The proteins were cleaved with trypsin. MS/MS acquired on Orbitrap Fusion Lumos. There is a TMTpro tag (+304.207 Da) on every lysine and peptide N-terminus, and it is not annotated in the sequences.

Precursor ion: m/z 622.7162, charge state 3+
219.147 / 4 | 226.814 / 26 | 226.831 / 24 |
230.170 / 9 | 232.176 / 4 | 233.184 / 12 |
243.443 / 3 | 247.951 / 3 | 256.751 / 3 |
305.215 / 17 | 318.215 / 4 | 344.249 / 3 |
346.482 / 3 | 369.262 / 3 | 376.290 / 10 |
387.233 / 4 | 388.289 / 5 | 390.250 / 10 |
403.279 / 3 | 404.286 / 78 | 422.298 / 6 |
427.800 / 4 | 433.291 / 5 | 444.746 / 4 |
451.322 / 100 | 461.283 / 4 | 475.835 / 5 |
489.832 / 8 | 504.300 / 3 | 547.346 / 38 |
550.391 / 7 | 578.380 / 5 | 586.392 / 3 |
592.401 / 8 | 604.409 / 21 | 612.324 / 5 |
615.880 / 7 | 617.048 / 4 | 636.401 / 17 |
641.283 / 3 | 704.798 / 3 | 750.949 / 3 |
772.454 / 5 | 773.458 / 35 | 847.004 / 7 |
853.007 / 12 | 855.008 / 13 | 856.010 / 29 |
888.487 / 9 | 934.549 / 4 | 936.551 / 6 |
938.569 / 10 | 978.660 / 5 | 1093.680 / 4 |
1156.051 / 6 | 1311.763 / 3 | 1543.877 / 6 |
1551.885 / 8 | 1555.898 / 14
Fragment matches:
ion	m/z
y1 +K	451.322
y3 +GQ	636.401
y4 +H	773.458
y4(2+)	387.233
y5 +D	888.487
y5(2+)	444.746
b1(2+) +K	369.262
b2(2+) +Q	433.291
b3 +L	978.660
b3(2+)	489.832
b4 +D	1093.680
b4(2+)	547.346
b5(2+) +H	615.880
precursor-NH3(3+)	617.048
whole tag	305.215
Ranking:
  KQLDHGQK [0.99]
Elemental formula: C64[13C]21H143N17[15N]6O22; Theoretical neutral mass: 1865.1305 Da; Precursor error: -2.0 ppm; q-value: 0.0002; Stretches of unproven order: G6-Q7